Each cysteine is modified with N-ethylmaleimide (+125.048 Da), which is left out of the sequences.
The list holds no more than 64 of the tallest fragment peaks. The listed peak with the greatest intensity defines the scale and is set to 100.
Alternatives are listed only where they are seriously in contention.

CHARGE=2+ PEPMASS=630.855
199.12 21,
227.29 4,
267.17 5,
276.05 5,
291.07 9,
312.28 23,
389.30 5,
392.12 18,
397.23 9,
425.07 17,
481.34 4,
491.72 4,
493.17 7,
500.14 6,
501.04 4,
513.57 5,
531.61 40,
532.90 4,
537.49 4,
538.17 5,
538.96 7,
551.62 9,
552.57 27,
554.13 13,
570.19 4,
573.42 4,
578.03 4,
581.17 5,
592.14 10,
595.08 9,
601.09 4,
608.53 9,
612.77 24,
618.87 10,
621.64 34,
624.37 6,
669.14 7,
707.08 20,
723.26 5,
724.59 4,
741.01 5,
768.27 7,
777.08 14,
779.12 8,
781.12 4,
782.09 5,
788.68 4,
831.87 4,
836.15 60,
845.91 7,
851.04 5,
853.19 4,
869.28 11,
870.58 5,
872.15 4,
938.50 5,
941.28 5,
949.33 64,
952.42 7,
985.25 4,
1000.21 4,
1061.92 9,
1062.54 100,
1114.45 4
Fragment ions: 199.12 -> b2; 291.07 -> y3; 312.28 -> b3; 392.12 -> y4; 397.23 -> a4; 425.07 -> b4; 493.17 -> y5; 531.61 -> y10 2+; 554.13 -> b5; 581.17 -> y11 2+; 592.14 -> y6; 621.64 -> precursor-H2O 2+; 669.14 -> b6; 707.08 -> y7; 768.27 -> b7; 836.15 -> y8; 869.28 -> b8; 949.33 -> y9; 952.42 -> b9-H2O; 1062.54 -> y10; 1114.45 -> b11
Assignment: VVIIEDVTTSGK, probability 0.99
Formula: C55H97N13O20 | Calculated monoisotopic mass: 1259.6973 Da | Share of listed intensity explained: 64% | Bond coverage: 10 of 11 | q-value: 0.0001

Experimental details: Proteins were proteolysed with trypsin. Measured on Orbitrap Fusion Lumos (CID). The fragment scans are low resolution (about ±0.5 m/z).